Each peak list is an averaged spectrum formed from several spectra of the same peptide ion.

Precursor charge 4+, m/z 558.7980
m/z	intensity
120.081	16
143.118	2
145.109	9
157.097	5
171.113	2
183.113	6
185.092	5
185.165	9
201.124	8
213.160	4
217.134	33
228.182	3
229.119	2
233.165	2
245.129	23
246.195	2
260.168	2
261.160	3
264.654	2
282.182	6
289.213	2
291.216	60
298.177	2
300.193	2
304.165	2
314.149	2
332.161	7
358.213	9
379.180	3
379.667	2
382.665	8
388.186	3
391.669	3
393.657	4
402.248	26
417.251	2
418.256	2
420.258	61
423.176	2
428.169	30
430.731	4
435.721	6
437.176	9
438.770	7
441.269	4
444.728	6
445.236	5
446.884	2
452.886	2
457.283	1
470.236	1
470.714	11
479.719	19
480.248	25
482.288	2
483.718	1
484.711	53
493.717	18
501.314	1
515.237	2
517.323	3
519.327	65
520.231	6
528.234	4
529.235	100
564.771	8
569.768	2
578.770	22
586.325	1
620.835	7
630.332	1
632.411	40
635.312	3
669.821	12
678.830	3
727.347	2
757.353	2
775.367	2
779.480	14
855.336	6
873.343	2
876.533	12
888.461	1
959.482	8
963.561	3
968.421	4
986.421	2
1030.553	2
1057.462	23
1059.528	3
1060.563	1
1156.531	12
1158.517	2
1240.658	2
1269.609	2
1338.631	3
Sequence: [iTRAQ4plex]-RAS[Phospho]SC[Carbamidomethyl]SLAVISPFLVEK[iTRAQ4plex]
Match confidence: tentative, 50%
Runners-up: [iTRAQ4plex]-RASS[Phospho]C[Carbamidomethyl]SLAVISPFLVEK[iTRAQ4plex], tentative, 50%
From protein: Receptor-interacting serine/threonine-protein kinase 2 (Ripk2, P58801); Protein's organism: Mus musculus
Assigned peaks, assuming the first: 291.216 is y1, 420.258 is y2, 519.327 is y3, 260.168 is y3^2, 632.411 is y4, 779.480 is y5, 876.533 is y6, 438.770 is y6^2, 963.561 is y7, 482.288 is y7^2, 393.657 is b5^2, 873.343 is b6, 437.176 is b6^2, 986.421 is b7, 493.717 is b7^2, 1057.462 is b8, 529.235 is b8^2, 1156.531 is b9, 578.770 is b9^2, 1269.609 is b10, 635.312 is b10^2, 678.830 is b11^2, 727.347 is b12^2, 402.248 is y2-18, 501.314 is y3-18, 441.269 is b3-98, 264.654 is b4-98^2, 775.367 is b6-98, 855.336 is b6-18, 388.186 is b6-98^2, 428.169 is b6-18^2, 968.421 is b7-18, 444.728 is b7-98^2, 484.711 is b7-18^2, 959.482 is b8-98, 480.248 is b8-98^2, 520.231 is b8-18^2, 569.768 is b9-18^2, 586.325 is b10-98^2, 1338.631 is b11-18, 669.821 is b11-18^2, 143.118 is internal-AV-28, 157.097 is internal-SP-28, 171.113 is internal-AV, 183.113 is internal-SL-18, 185.092 is internal-SP, 185.165 is internal-VI-28, 201.124 is internal-SL, 213.160 is internal-VI, 217.134 is internal-PF-28, 229.119 is internal-VE, 233.165 is internal-FL-28, 245.129 is internal-PF, 261.160 is internal-FL, 282.182 is internal-VIS-18, 298.177 is internal-ISP, 300.193 is internal-VIS, 314.149 is internal-SPF-18, 332.161 is internal-SPF, 358.213 is internal-PFL, 457.283 is internal-PFLV, 120.081 is imm F, 145.109 is tag ion, 445.236 is b7-98^2+i

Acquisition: Source organism: Mus musculus. Fragmentation: HCD.